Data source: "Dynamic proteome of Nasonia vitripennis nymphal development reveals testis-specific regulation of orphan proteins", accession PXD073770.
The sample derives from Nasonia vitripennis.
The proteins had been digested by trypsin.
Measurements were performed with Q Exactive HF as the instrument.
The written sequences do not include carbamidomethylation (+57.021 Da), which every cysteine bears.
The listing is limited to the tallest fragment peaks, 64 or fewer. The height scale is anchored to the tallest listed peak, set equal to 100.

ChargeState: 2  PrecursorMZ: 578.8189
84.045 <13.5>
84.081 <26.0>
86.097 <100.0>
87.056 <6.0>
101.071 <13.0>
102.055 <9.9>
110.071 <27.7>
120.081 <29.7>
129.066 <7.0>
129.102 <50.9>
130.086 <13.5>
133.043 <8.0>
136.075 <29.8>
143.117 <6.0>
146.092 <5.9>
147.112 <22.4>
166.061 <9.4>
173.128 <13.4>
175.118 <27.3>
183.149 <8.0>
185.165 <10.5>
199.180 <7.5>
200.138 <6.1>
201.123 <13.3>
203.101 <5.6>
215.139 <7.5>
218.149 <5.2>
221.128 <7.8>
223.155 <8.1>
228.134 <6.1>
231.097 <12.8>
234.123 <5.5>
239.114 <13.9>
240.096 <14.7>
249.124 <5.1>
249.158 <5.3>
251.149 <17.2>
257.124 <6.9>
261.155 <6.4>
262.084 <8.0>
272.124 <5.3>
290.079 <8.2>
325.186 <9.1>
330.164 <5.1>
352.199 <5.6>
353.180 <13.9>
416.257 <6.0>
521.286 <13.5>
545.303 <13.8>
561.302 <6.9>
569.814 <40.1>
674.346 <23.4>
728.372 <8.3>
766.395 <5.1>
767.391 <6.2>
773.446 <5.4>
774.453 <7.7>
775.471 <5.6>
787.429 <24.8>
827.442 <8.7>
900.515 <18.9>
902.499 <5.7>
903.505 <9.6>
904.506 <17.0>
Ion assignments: {"imm. L/I": 86.097, "p-H2O++": 569.814, "y1": 175.118, "y6": 787.429, "y5": 674.346, "y7": 900.515, "b2-NH3": 240.096, "b2-H2O": 239.114, "b3-NH3": 353.180, "y4": 545.303, "imm. E-H2O": 84.045, "a1": 101.071, "imm. E": 102.055, "b2": 257.124, "y3": 416.257, "b3-H2O": 352.199}
Putative peptide: QQILEELQR (prob. 99%)
Modifications: none
Formula: C49H85N15O17
Explained intensity: 40%
Bond coverage: 6 of 8
Neutral mass: 1155.623 Da